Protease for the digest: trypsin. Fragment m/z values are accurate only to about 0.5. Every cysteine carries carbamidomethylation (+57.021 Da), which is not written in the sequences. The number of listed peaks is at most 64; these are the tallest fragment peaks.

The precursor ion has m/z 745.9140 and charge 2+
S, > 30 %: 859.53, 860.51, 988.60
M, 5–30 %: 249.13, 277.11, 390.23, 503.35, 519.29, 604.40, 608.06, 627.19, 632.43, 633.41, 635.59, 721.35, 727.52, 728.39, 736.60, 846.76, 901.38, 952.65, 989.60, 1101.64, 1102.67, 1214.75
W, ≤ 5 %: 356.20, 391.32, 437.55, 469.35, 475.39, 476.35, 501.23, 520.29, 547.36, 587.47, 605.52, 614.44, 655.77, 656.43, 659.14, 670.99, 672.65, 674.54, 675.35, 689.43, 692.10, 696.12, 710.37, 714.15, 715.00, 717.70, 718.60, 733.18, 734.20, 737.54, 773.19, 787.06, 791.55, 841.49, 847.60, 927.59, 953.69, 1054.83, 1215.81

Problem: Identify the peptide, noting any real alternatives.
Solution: IYLLEPTNATLSR - 0.99

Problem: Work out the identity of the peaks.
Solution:
ion	m/z
y(8)+	859.53
y(9)+	988.60
y(8)+ isotope	860.51
b(5)+	632.43
y(10)+	1101.64
b(3)+	390.23
y(11)++	608.06
y(9)+ isotope	989.60
b(2)+	277.11
a(5)+	604.40
y(10)+ isotope	1102.67
b(4)+	503.35
b(5)+ isotope	633.41
y(11)+	1214.75
a(2)+	249.13
b(5)-H2O+	614.44
a(4)+	475.39
y(11)+ isotope	1215.81
y(4)+	476.35
b(3)+ isotope	391.32
y(8)-H2O+	841.49
y(5)+	547.36
y(12)++	689.43
b(8)-NH3+	927.59

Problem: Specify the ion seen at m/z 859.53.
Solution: At m/z 859.53 the ion is y(8)+, which denotes the last 8 residues (PTNATLSR), charge 1+.

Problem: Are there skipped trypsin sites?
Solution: No.

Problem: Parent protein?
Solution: Clathrin adaptor alpha/beta/gamma-adaptin appendage Ig-like subdomain domain-containing protein (CHLRE_12g488850v5, A0A2K3D282), residues 564 to 576.

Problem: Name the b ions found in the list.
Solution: b2, b3, b4 and b5.